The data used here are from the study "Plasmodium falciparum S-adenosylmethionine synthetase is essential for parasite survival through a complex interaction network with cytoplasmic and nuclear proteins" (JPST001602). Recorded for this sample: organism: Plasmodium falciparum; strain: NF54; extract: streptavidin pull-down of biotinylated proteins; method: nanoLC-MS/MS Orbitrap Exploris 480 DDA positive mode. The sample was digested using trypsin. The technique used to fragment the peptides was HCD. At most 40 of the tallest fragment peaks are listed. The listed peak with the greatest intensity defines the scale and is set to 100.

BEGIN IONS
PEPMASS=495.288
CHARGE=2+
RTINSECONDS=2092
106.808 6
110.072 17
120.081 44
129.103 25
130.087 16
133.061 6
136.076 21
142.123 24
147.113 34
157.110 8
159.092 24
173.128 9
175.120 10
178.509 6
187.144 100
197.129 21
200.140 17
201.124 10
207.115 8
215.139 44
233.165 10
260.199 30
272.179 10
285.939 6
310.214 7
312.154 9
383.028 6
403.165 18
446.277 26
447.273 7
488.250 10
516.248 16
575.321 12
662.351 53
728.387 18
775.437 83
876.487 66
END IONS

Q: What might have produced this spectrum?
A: ITLSEWLK
Confidence in the match: very strong, 99%

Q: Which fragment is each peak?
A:
m/z 187.144: a2
m/z 775.437: y6
m/z 876.487: y7
m/z 662.351: y5
m/z 215.139: b2
m/z 147.113: y1
m/z 260.199: y2
m/z 446.277: y3
m/z 129.103: y1-H2O
m/z 159.092: imm. W
m/z 197.129: b2-H2O
m/z 403.165: internal SEW
m/z 516.248: internal LSEW
m/z 130.087: y1-NH3
m/z 575.321: y4
m/z 201.124: internal LS
m/z 173.128: internal LS-CO
m/z 310.214: b3-H2O

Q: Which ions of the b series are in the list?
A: b2.

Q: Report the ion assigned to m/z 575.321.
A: At m/z 575.321: y4, corresponding to the last 4 residues (EWLK), charge 1+.

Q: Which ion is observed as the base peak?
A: For m/z 187.144, the assignment is a2: the first 2 residues (IT), charge 1+, minus CO.

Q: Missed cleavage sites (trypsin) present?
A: No, none.